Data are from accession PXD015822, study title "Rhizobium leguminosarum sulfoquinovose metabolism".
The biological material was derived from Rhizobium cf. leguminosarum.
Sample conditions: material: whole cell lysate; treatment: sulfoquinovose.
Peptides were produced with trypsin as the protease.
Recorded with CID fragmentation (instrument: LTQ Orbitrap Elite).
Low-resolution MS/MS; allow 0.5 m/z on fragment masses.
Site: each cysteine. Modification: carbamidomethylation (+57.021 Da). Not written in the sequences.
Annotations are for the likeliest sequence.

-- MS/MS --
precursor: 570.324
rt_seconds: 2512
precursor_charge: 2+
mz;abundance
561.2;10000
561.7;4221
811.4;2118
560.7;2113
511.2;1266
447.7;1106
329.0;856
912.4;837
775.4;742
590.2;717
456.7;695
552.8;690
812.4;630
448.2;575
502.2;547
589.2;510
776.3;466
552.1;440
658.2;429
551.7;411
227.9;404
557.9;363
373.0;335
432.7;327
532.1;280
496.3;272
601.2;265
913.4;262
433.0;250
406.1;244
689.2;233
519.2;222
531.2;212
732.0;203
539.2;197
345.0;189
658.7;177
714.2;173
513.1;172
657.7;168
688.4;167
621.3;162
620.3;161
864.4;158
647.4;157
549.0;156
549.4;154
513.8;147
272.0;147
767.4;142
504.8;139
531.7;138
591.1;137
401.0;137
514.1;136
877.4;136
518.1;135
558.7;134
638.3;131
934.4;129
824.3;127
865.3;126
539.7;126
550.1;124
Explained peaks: 373.0 [y3], 502.2 [y4], 601.2 [y5], 811.4 [y7], 406.1 [y7²⁺], 912.4 [y8], 456.7 [y8²⁺], 227.9 [b2], 329.0 [b3], 447.7 [y8-H2O²⁺], 511.2 [a5], 561.2 [precursor-H2O²⁺], 812.4 [y7+i], 913.4 [y8+i]
Interpretation: INTPLVETPR
Estimated probability: 0.99
Mods: none | Elemental formula: C50H86N14O16 | Intensity explained: 52% | Bonds covered: 5 of 9 | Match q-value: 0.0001 | Neutral mass: 1138.633 Da